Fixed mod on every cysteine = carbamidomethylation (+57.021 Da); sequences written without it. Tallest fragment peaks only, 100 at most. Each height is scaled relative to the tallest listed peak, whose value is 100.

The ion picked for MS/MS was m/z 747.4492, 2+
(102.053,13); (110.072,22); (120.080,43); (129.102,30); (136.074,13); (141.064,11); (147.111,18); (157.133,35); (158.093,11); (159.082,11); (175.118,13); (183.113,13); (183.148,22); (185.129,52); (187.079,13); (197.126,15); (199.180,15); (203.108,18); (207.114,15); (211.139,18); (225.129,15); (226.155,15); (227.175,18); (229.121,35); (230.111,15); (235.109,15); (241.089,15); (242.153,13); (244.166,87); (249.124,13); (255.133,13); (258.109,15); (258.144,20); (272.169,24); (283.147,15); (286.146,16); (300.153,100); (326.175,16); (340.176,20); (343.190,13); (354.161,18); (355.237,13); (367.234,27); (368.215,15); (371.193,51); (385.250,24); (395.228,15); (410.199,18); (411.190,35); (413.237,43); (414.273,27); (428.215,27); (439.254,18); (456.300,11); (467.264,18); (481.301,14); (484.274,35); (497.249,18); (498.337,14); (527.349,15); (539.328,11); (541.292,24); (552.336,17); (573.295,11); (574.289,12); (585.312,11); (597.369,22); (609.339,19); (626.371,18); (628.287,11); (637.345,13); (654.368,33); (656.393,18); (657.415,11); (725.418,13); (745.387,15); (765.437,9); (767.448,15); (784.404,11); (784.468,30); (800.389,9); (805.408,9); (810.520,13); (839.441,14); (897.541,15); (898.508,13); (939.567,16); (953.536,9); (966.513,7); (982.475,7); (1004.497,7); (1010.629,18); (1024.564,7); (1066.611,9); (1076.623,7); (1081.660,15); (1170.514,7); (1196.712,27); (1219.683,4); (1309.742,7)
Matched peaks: 147.111 (y(1)), 244.166 (y(2)), 414.273 (y(4)), 527.349 (y(5)), 656.393 (y(6)), 784.468 (y(7)), 897.541 (y(8)), 1010.629 (y(9)), 1081.660 (y(10)), 1196.712 (y(11)), 185.129 (b(2)), 413.237 (b(4)), 484.274 (b(5)), 597.369 (b(6)), 129.102 (y(1)-H2O), 226.155 (y(2)-H2O), 395.228 (b(4)-H2O), 157.133 (a(2)), 300.153 (internal ALD), 371.193 (internal LQE), 428.215 (internal QEIG)
Suggested sequence: LALDALLQEIGLPK (near certain)
PTMs: none; Theoretical neutral mass: 1492.8865 Da; Neutral mass: 1492.884 Da; Order not shown by the fragments: L1-A2, G11-L12

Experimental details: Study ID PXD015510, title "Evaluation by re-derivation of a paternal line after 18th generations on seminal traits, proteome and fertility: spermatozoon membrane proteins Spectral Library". The sample was obtained from Oryctolagus cuniculus cuniculus. The sample: strain: paternal line R; material: spermatozoa. Digestion protease: trypsin. Data acquired on TripleTOF 5600.